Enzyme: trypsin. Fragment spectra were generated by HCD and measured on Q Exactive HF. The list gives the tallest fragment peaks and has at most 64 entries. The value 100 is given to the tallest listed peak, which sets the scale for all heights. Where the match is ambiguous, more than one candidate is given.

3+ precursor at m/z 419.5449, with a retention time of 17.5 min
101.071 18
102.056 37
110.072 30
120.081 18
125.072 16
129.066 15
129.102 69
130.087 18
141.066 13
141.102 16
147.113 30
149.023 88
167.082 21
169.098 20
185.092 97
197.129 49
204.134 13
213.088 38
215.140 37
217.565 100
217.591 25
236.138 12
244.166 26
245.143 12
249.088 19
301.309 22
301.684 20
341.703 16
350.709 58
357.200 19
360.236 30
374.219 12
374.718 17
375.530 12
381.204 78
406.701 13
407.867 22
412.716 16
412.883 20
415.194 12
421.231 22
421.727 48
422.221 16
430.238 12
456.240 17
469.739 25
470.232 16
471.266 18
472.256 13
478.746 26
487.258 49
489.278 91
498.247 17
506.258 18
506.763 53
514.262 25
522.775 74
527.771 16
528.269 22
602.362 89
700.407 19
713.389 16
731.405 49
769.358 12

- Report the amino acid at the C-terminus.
  K = lysine.

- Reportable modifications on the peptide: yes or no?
  No, nothing to report.

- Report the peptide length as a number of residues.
  11 residues long.

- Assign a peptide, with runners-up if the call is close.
  DPANQEIERGK (99%)

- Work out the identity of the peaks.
  147.113 y_1+ +K, 204.134 y_2+ +G, 360.236 y_3+ +R, 489.278 y_4+ +E, 245.143 y_4++, 602.362 y_5+ +I, 301.684 y_5++, 731.405 y_6+ +E, 430.238 y_7++ +Q, 487.258 y_8++ +N, 522.775 y_9++ +A, 381.204 y_10+++ +P, 213.088 b_2+ +DP, 129.102 y_1-H2O+, 130.087 y_1-NH3+, 471.266 y_4-H2O+, 472.256 y_4-NH3+, 236.138 y_4-H2O++, 713.389 y_6-H2O+, 357.200 y_6-H2O++, 421.231 y_7-H2O++, 421.727 y_7-NH3++, 478.746 y_8-NH3++, 514.262 y_9-NH3++, 185.092 a_2+, 141.102 int. PA-CO, 169.098 int. PA, 101.071 imm. Q, 102.056 imm. E